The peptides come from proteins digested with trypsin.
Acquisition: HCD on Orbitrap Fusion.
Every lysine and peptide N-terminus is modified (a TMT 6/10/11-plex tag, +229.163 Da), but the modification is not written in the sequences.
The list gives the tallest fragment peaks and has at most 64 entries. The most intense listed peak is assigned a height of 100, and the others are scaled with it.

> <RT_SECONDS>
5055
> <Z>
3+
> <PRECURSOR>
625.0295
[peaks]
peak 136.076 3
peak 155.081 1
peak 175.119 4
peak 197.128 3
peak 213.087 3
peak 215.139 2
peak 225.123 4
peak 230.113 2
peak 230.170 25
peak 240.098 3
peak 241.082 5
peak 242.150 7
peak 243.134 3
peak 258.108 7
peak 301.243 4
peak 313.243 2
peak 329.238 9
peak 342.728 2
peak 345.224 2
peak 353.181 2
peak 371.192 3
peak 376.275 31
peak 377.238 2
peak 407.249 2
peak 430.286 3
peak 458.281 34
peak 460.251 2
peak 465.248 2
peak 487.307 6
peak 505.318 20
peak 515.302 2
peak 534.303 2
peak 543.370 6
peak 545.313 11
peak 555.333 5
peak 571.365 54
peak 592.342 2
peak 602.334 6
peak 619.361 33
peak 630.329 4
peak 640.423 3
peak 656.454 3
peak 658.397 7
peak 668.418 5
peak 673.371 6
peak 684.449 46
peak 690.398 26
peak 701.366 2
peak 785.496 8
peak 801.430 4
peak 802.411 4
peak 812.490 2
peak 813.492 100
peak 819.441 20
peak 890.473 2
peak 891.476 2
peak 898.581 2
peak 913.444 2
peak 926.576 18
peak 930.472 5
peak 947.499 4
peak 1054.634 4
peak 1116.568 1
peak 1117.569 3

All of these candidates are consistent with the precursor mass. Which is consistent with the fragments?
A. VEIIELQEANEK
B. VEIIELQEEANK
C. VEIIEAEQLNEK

A, which is VEIIELQEANEK.

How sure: 0.99
Explained peaks: y1 376.275 | y2 505.318 | y3 619.361 | y4 690.398 | y5 819.441 | y6 947.499 | b1 329.238 | b2 458.281 | b3 571.365 | b4 684.449 | b5 813.492 | b6 926.576 | b7 1054.634 | y2-H2O 487.307 | y3-NH3 602.334 | y4-NH3 673.371 | y5-H2O 801.430 | y5-NH3 802.411 | y6-NH3 930.472 | y6-H2O++ 465.248 | a1 301.243 | a2 430.286 | a3 543.370 | a4 656.454 | a5 785.496 | a6 898.581 | int(EI-CO) 215.139 | int(EI-H2O) 225.123 | int(QE-CO) 230.113 | int(QE-H2O) 240.098 | int(LQ) 242.150 | int(EI) 243.134 | int(QE) 258.108 | int(ELQ-H2O) 353.181 | int(ELQ) 371.192 | intact tag 230.170